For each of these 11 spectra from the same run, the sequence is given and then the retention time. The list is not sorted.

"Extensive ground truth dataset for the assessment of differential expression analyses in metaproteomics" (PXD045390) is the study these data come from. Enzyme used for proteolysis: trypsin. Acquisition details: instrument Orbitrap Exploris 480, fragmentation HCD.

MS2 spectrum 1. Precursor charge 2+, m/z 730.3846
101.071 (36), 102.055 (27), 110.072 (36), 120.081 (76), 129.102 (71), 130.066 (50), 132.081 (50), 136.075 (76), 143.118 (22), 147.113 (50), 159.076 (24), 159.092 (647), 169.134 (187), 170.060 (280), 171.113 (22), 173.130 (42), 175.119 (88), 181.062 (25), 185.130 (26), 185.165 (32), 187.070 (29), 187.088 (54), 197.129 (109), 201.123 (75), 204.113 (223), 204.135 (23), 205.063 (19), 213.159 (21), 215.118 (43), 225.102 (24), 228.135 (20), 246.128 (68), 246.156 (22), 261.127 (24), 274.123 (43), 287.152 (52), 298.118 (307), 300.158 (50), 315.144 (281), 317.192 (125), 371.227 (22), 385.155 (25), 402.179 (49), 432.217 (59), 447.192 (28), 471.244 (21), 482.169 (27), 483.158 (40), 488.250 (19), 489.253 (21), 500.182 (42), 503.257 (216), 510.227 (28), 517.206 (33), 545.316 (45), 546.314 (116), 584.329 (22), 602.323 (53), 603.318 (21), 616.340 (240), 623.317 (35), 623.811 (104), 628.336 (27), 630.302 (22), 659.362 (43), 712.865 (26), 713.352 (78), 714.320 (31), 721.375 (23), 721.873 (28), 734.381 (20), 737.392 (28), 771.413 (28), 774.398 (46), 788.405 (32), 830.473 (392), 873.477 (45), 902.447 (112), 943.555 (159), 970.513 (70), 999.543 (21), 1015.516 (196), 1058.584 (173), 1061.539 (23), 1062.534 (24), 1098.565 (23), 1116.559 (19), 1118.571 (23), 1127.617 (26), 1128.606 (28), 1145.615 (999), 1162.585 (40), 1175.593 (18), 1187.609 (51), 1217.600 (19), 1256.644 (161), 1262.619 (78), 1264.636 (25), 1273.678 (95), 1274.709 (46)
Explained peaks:
175.12,y1
246.16,y2
317.19,y3
432.22,y4
503.26,y5
616.34,y6
830.47,y8
943.56,y9
1058.58,y10
1145.62,y11
1273.68,y12
315.14,b2
402.18,b3
517.21,b4
300.16,y6-NH3++
1256.64,y12-NH3
628.34,y12-H2O++
298.12,b2-NH3
500.18,b4-NH3
287.15,a2
721.38,prec-H2O++
721.87,prec-NH3++
159.08,int. AD-CO
185.13,int. IA
187.07,int. AD
101.07,immonium Q
159.09,immonium W
Peptide matches:
- WQSDLTLIADAAR (prob. 99%)
RT (min): 104.4

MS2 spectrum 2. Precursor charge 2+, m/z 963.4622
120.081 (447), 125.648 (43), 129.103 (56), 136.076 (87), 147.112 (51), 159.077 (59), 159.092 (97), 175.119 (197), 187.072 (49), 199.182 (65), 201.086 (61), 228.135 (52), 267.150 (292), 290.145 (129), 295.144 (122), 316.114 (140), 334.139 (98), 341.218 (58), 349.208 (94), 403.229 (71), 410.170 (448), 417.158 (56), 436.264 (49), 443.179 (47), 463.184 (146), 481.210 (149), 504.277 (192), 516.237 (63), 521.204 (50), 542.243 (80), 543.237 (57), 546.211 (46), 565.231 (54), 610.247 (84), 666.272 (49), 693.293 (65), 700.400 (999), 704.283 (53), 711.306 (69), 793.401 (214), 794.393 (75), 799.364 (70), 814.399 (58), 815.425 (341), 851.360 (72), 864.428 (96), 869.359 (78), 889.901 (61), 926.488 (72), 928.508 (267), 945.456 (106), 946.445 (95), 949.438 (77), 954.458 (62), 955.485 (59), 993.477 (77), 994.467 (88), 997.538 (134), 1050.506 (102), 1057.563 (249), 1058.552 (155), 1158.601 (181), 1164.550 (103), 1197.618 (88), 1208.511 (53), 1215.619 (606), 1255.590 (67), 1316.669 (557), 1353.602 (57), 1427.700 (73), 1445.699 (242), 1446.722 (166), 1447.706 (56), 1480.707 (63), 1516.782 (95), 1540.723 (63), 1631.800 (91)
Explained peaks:
175.12,y1
290.15,y2
403.23,y3
504.28,y4
700.40,y6
815.43,y7
928.51,y8
1158.60,y10
1215.62,y11
1316.67,y12
1445.70,y13
295.14,b2
410.17,b3
481.21,b4
610.25,b5
869.36,b8
1197.62,y11-H2O
1427.70,y13-H2O
693.29,b6-H2O
851.36,b8-H2O
1208.51,b11-H2O
267.15,a2
954.46,prec-H2O++
159.08,int. TG
187.07,int. DA
201.09,int. AE
316.11,int. DAE
334.14,int. FDA
417.16,int. DAET
463.18,int. FDAE
120.08,immonium F
Peptide matches:
- FFDAETGTEIDPVTIDR (prob. 99%)
RT (min): 108.1

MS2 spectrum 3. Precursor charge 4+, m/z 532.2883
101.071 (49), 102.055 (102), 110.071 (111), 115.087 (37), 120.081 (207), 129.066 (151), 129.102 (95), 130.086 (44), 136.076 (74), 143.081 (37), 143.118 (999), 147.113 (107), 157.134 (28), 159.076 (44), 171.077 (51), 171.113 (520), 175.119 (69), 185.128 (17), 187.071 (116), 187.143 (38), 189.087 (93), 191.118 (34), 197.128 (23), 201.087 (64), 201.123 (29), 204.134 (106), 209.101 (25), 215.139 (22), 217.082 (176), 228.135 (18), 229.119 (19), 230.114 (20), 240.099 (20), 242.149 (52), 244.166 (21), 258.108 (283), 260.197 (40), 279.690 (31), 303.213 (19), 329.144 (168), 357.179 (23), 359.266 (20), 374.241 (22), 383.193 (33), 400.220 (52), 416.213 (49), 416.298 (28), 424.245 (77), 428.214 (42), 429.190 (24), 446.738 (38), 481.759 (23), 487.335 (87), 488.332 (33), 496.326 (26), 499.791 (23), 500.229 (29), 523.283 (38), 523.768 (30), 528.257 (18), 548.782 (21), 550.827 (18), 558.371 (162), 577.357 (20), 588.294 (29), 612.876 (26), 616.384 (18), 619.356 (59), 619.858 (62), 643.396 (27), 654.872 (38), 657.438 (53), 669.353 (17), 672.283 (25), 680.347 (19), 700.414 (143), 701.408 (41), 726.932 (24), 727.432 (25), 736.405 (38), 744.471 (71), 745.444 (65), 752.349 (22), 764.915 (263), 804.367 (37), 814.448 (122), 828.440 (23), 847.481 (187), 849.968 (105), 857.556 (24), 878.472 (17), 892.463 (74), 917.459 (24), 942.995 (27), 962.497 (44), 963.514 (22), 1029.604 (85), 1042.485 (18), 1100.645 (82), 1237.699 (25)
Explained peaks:
175.12,y1
303.21,y2
416.30,y3
487.34,y4
558.37,y5
279.69,y5++
657.44,y6
744.47,y7
857.56,y8
1029.60,y10
1100.65,y11
550.83,y11++
1237.70,y12
619.36,y12++
654.87,y13++
736.41,y14++
764.92,y15++
814.45,y16++
849.97,y17++
943.00,y19++
171.11,b2
242.15,b3
428.21,b5
143.12,a2
400.22,a5
101.07,int. AG-CO
115.09,int. AA-CO
129.07,int. AG
143.08,int. AA
157.13,int. AL-CO
159.08,int. GE-CO
185.13,int. AL
187.07,int. GE
201.09,int. EA
201.12,int. LS
209.10,int. AH
228.14,int. VAG
229.12,int. DL
240.10,int. AGE-H2O
258.11,int. AGE
329.14,int. AGEA
357.18,int. VAGE
429.19,int. GYAH
102.06,immonium E
110.07,immonium H
136.08,immonium Y
619.86,y12++ M+1
Peptide matches:
- AVAGEAVGYAHAGDLSVAALKR (prob. 99%)
RT (min): 73.2

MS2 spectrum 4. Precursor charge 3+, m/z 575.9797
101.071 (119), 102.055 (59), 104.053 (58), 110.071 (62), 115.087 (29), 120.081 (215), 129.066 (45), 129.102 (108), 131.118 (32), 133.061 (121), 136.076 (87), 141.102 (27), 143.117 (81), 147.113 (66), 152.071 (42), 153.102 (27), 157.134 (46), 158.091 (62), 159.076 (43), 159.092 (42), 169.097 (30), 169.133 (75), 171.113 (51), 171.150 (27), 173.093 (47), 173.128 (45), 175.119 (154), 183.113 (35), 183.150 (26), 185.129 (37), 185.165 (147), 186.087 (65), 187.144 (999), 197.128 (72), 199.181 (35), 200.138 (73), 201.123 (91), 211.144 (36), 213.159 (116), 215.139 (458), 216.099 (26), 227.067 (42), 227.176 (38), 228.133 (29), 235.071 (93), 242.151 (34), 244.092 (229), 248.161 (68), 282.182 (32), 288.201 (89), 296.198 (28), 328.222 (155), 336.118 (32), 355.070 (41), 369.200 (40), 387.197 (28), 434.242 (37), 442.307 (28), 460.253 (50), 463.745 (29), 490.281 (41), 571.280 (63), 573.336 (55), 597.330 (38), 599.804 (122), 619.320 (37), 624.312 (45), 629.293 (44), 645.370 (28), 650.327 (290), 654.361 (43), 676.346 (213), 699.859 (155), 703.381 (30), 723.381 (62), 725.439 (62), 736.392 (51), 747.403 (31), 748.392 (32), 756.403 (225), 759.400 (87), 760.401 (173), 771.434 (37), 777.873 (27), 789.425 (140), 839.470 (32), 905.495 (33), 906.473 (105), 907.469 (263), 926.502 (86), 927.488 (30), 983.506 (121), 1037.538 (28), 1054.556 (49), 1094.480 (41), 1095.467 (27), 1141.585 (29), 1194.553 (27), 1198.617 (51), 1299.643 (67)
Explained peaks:
175.12,y1
490.28,y4
619.32,y5
676.35,y6
789.43,y7
926.50,y8
463.75,y8++
983.51,y9
1054.56,y10
1141.59,y11
1198.62,y12
599.80,y12++
1299.64,y13
650.33,y13++
699.86,y14++
756.40,y15++
215.14,b2
328.22,b3
654.36,b14++
158.09,y1-NH3
747.40,y15-H2O++
197.13,b2-H2O
460.25,b10-H2O++
187.14,a2
101.07,int. AG-CO
129.07,int. AG
143.12,int. LG-CO
157.13,int. AL-CO
159.08,int. TG
171.11,int. LG
173.13,int. VT-CO
183.11,int. VT-H2O
185.13,int. AL
185.17,int. LV-CO
199.18,int. IL-CO
201.12,int. VT
213.16,int. LV
216.10,int. GSA
227.18,int. IL
102.06,immonium E
104.05,immonium M
110.07,immonium H
Peptide matches:
- TILVTGSAGHLGEALMR (prob. 99%)
RT (min): 85.4

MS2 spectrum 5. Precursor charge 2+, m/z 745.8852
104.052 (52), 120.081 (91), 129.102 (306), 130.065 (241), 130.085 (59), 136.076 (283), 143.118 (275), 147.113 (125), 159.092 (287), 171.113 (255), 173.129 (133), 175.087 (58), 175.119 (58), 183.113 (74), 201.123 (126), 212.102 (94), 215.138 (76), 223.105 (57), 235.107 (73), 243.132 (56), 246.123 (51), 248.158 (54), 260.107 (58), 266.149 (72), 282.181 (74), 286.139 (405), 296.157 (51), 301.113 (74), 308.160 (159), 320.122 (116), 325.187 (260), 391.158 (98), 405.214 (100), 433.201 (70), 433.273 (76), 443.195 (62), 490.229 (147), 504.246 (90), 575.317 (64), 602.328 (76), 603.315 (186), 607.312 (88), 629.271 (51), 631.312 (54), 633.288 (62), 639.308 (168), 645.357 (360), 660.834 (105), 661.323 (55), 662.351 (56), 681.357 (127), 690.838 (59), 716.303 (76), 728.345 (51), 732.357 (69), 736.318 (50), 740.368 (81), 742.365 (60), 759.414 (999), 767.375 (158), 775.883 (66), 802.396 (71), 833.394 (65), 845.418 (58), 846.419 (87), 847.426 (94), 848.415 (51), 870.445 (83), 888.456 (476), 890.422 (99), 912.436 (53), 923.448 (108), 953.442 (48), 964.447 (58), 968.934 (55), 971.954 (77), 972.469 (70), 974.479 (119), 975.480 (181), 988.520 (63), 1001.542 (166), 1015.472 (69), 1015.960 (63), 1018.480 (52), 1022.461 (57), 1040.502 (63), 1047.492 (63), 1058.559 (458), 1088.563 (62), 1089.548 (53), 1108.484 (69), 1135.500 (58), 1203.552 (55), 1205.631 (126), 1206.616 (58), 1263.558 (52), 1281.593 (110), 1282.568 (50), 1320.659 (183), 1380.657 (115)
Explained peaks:
147.11,y1
759.41,y6
888.46,y7
1001.54,y8
1058.56,y9
1205.63,y10
1320.66,y11
660.83,y11++
171.11,b2
286.14,b3
490.23,b5
603.32,b6
732.36,b7
129.10,y1-H2O
130.09,y1-NH3
870.45,y7-H2O
143.12,a2
575.32,a6
320.12,int. DFG
120.08,immonium F
Peptide matches:
- AVDFGIEPPRFDK (prob. 99%)
Likely interfering peptide: NPIPPTM[Oxidation]WSYNDAVVDDKYDPDASKK, 4+, precursor 746.35. Ions: b2 212.10, b3 325.19, y4 433.27, y6 645.36, b7 767.38, y8 923.45, b10 1203.55, y11 1281.59, y12 1380.66
RT (min): 88.0

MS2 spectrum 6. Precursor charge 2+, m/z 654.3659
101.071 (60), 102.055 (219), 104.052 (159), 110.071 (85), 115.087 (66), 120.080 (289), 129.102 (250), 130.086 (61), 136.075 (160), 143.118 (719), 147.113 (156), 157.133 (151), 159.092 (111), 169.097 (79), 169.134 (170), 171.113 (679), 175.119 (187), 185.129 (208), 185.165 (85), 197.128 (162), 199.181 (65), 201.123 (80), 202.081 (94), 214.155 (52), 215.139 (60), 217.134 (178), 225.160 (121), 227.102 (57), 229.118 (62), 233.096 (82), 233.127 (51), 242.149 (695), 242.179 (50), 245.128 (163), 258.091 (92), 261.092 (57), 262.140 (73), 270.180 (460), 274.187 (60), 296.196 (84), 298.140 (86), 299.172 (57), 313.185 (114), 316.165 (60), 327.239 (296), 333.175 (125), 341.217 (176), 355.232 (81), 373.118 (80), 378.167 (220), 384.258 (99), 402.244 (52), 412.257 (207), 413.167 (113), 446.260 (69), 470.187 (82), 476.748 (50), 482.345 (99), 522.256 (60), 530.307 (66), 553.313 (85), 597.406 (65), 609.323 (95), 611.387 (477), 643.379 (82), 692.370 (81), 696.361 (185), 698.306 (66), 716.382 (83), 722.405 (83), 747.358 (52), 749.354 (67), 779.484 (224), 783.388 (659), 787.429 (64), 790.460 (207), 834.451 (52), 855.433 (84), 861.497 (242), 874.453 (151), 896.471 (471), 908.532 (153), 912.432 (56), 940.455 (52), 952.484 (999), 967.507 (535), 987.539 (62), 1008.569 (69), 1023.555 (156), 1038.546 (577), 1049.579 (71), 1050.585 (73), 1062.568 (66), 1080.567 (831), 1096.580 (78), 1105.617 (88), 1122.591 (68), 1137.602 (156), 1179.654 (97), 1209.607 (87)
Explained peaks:
147.11,y1
262.14,y2
333.18,y3
446.26,y4
609.32,y5
696.36,y6
783.39,y7
896.47,y8
967.51,y9
1038.55,y10
171.11,b2
270.18,b3
341.22,b4
412.26,b5
129.10,y1-H2O
130.09,y1-NH3
143.12,a2
384.26,a5
242.15,int. VAA
355.23,int. IVAA
136.08,immonium Y
Peptide matches:
- GIVAAISSYLADK (prob. 99%)
RT (min): 110.7

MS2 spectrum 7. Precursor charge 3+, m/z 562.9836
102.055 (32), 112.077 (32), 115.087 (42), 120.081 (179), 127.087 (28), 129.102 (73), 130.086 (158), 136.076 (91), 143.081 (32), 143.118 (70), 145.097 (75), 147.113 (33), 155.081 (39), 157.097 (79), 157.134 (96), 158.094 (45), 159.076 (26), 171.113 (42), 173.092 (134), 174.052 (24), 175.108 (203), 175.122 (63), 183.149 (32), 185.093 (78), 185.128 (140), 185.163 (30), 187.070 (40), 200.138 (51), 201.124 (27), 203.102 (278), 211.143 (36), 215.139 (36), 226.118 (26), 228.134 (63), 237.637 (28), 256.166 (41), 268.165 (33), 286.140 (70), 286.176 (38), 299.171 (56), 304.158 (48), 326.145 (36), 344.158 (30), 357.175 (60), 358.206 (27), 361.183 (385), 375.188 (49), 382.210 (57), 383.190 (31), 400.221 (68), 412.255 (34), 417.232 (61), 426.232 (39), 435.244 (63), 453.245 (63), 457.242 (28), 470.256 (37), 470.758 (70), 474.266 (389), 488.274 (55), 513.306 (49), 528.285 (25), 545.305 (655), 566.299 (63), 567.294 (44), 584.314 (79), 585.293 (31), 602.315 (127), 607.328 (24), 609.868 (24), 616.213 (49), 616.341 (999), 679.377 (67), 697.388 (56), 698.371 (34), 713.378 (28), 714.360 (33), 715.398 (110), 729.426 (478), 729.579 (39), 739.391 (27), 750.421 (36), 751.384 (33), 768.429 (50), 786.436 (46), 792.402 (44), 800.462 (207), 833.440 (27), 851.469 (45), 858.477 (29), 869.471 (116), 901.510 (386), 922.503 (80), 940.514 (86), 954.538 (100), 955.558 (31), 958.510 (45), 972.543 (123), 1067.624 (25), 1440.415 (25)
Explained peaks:
304.16,y2
361.18,y3
474.27,y4
237.64,y4++
545.31,y5
616.34,y6
729.43,y7
800.46,y8
901.51,y9
972.54,y10
203.10,b2
375.19,b4
488.27,b5
602.32,b6
715.40,b7
786.44,b8
158.09,y1-NH3
344.16,y3-NH3
457.24,y4-NH3
954.54,y10-H2O
1067.62,y11-H2O
185.09,b2-H2O
286.14,b3-H2O
357.18,b4-H2O
470.26,b5-H2O
585.29,b6-NH3
697.39,b7-H2O
698.37,b7-NH3
768.43,b8-H2O
869.47,b9-H2O
940.51,b10-H2O
175.11,a2
115.09,int. AA-CO
143.08,int. AA
143.12,int. IG-CO
145.10,int. TA-CO
155.08,int. TA-H2O
157.13,int. AI-CO
159.08,int. GE-CO
171.11,int. IG
173.09,int. TA
185.13,int. AI
187.07,int. GE
200.14,int. IN-CO
228.13,int. IN
256.17,int. ALA
268.17,int. TAI-H2O
286.18,int. TAI
299.17,int. AIN
400.22,int. TAIN
412.26,int. AINL
102.06,immonium E
Peptide matches:
- TTTAINLATALAAIGER (prob. 99%)
RT (min): 119.8

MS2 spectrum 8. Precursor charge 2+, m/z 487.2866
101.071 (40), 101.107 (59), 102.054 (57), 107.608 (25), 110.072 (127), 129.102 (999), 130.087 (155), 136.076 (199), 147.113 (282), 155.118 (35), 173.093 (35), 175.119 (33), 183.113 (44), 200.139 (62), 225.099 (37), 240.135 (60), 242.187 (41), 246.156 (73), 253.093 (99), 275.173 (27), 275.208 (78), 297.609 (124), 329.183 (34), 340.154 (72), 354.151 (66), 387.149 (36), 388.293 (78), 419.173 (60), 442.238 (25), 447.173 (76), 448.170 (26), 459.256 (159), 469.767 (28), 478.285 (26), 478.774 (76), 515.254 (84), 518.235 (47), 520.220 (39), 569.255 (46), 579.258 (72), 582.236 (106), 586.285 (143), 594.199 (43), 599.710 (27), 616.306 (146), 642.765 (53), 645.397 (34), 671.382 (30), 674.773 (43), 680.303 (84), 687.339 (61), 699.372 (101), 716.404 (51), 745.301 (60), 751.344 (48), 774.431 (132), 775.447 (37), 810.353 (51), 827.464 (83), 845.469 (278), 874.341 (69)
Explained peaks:
147.11,y1
275.21,y2
388.29,y3
774.43,y7
845.47,y8
200.14,b2
515.25,b5
586.29,b6
699.37,b7
827.46,b8
129.10,y1-H2O
130.09,y1-NH3
183.11,b2-NH3
240.14,b3-NH3
569.26,b6-NH3
101.11,a1
478.29,prec-H2O++
478.77,prec-NH3++
387.15,int. AGEE
102.05,immonium E
Peptide matches:
- KAGEEAIKK (prob. 98%)
Likely interfering peptide: DHGHM[Oxidation]LATGM[Oxidation]EAR, 3+, precursor 486.54. Ions: y1 175.12, y2 246.16, b2 253.09, b4 447.17, y5 579.26, y6 680.30, y7 751.34
RT (min): 33.8

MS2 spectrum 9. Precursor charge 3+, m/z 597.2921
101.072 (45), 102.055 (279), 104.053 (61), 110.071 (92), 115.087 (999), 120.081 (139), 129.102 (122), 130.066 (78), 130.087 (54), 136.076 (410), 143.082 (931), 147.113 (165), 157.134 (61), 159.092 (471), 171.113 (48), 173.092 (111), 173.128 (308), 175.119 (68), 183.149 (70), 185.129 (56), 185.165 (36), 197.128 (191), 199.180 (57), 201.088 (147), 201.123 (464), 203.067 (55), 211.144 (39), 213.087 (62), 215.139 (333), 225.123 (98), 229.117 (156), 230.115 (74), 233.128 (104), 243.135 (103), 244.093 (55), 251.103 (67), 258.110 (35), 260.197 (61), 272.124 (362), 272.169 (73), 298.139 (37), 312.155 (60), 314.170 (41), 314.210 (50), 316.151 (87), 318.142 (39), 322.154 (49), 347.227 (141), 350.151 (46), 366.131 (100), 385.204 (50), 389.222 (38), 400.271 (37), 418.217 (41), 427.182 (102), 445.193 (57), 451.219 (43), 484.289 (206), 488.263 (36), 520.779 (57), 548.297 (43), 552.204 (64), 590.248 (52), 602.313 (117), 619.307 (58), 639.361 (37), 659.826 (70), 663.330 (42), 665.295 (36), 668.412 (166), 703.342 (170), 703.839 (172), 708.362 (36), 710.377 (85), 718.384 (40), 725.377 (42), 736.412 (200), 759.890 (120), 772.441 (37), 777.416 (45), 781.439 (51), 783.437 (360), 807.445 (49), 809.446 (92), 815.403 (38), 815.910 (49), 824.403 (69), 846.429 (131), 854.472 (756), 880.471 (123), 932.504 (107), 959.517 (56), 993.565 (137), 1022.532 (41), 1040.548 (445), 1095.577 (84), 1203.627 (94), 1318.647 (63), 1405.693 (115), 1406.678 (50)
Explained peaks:
147.11,y1
260.20,y2
347.23,y3
484.29,y4
668.41,y6
783.44,y7
854.47,y8
1040.55,y9
520.78,y9++
1203.63,y10
602.31,y10++
1318.65,y11
659.83,y11++
1405.69,y12
703.34,y12++
759.89,y13++
824.40,y14++
143.08,b2
272.12,b3
385.20,b4
129.10,y1-H2O
130.09,y1-NH3
1022.53,y9-H2O
815.40,y14-H2O++
115.09,a2
157.13,int. AL-CO
173.09,int. AE-CO
185.13,int. AL
201.09,int. AE
203.07,int. SD
215.14,int. EL-CO
225.12,int. EL-H2O
243.14,int. EL
258.11,int. ADA
298.14,int. LSD-H2O
314.17,int. AEL
316.15,int. LSD
322.15,int. YW-CO
350.15,int. YW
366.13,int. SDY
445.19,int. ELSD
102.06,immonium E
110.07,immonium H
136.08,immonium Y
159.09,immonium W
703.84,y12++ M+1
815.91,y14-H2O++ M+1
Peptide matches:
- AAELSDYWADALHSLK (prob. 90%)
Likely interfering peptide: TVLAVLSEFSK, 2+, precursor 597.34. Ions: b2 201.12, b3 314.21, y6 710.38, y7 809.45, y9 993.57
RT (min): 111.1

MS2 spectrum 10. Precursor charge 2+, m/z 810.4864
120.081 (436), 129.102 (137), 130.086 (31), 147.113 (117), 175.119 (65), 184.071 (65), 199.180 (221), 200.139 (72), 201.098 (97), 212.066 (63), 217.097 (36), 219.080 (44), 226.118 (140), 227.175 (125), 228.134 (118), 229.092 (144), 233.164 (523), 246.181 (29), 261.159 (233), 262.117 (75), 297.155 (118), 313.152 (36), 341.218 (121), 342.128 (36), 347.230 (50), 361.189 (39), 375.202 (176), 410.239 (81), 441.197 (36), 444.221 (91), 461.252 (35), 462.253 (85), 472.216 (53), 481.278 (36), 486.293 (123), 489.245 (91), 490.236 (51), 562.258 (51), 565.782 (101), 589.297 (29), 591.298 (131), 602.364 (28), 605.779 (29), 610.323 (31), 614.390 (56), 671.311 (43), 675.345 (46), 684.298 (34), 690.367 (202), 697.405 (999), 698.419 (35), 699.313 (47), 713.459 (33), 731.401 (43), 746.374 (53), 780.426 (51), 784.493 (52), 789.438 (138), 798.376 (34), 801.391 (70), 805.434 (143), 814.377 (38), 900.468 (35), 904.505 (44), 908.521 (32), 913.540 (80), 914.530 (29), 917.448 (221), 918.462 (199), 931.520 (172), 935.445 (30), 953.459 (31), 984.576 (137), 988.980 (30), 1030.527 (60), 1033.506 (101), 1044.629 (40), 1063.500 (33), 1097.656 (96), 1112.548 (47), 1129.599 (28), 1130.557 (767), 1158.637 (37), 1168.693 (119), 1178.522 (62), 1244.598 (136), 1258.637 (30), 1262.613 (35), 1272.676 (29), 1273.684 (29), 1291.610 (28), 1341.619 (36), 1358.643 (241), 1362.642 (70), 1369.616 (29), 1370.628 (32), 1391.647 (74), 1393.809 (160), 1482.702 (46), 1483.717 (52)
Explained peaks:
147.11,y1
486.29,y4
614.39,y5
713.46,y6
784.49,y7
913.54,y8
984.58,y9
1097.66,y10
1168.69,y11
1393.81,y13
697.41,y13++
227.18,b2
129.10,y1-H2O
130.09,y1-NH3
199.18,a2
297.16,int. PQA
410.24,int. IPQA
481.28,int. PQALA
610.32,int. PQALAE
Peptide matches:
- IIPQALAEAVKPIEK (prob. 99%)
Likely interfering peptide: FINNPDEVVEDTVK, 2+, precursor 809.90. Ions: y2 246.18, b2 261.16, y3 347.23, b3 375.20, y4 462.25, b4 489.25, y5 591.30, y6 690.37, y7 789.44, y9 1033.51, y10 1130.56, y11 1244.60, y12 1358.64
RT (min): 88.4

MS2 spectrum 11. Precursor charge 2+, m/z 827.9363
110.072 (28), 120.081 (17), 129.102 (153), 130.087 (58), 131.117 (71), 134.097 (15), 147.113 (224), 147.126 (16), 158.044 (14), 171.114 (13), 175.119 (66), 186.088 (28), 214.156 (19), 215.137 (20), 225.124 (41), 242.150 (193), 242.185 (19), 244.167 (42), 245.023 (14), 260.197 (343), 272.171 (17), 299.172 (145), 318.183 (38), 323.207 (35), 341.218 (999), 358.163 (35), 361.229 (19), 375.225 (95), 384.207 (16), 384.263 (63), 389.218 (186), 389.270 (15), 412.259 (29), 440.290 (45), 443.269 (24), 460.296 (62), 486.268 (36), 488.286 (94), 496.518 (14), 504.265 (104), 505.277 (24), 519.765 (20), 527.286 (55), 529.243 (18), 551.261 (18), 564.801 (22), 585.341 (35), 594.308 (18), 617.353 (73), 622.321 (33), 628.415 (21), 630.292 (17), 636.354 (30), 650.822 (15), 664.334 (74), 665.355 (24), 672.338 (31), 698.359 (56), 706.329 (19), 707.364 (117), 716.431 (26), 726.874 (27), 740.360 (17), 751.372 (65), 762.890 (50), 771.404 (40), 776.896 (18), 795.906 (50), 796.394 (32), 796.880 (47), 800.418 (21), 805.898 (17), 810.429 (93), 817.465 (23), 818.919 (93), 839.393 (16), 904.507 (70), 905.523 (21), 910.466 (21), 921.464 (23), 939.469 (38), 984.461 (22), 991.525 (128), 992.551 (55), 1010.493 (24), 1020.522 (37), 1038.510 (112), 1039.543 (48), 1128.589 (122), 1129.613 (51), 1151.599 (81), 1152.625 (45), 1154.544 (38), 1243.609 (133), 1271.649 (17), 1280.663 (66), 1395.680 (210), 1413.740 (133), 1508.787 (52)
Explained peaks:
147.11,y1
260.20,y2
375.23,y3
504.27,y4
617.35,y5
716.43,y6
817.47,y7
904.51,y8
991.53,y9
1128.59,y10
564.80,y10++
1243.61,y11
622.32,y11++
1413.74,y13
707.36,y13++
771.40,y14++
242.15,b2
299.17,b3
412.26,b4
527.29,b5
664.33,b6
751.37,b7
939.47,b9
1038.51,b10
519.77,b10++
1151.60,b11
1280.66,b12
1395.68,b13
1508.79,b14
129.10,y1-H2O
130.09,y1-NH3
242.19,y2-H2O
698.36,y13-H2O++
762.89,y14-NH3++
225.12,b2-NH3
1020.52,b10-H2O
214.16,a2
384.26,a4
818.92,prec-H2O++
171.11,int. GI
186.09,int. QG
358.16,int. IED
110.07,immonium H
Peptide matches:
- LQGIDHSSTVIEDLK (prob. 99%)
RT (min): 73.3